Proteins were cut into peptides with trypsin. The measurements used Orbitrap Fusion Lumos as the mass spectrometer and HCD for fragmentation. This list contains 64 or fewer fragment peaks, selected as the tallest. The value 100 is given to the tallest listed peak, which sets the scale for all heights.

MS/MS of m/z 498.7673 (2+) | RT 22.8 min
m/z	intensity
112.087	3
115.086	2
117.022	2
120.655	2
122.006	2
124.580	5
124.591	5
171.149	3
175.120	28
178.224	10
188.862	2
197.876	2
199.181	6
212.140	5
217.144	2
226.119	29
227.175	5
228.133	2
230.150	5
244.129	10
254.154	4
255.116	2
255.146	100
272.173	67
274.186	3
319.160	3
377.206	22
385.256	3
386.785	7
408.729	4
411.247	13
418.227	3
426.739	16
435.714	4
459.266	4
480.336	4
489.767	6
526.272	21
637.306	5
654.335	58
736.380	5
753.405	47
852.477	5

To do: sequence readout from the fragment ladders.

Converting the precursor at m/z 498.7673 (2+) to neutral mass gives 995.520 Da.

y series | from C-terminus | start H2O + H+ (19.018):
y1 175.120: +156.102 = R
y2 274.186: +99.066 = V
y3 411.247: +137.061 = H
y4 526.272: +115.025 = D
y5 654.335: +128.063 = Q
y6 753.405: +99.070 = V
y7 852.477: +99.072 = V
Mass difference, last y ion to MH+: 144.05 = a gap, perhaps G + S

From these steps alone: [gap 144.05]VVQDHVR.

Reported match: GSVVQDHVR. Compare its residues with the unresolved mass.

144.05: GS, 144.053 by calculation
The whole peptide comes to 995.515 Da, against 995.520 measured.

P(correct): 0.99
Identified fragments: Imm-R-NH3 (112.087) | y1 (175.120) | b3-H2O (226.119) | internal-VQ (228.133) | b3 (244.129) | y2 (274.186) | y5-NH3(2+) (319.160) | y6(2+) (377.206) | y3 (411.247) | y7-NH3(2+) (418.227) | y7(2+) (426.739) | parent-H2O(2+) (489.767) | y4 (526.272) | y5-NH3 (637.306) | y5 (654.335) | y6-NH3 (736.380) | y6 (753.405) | y7 (852.477)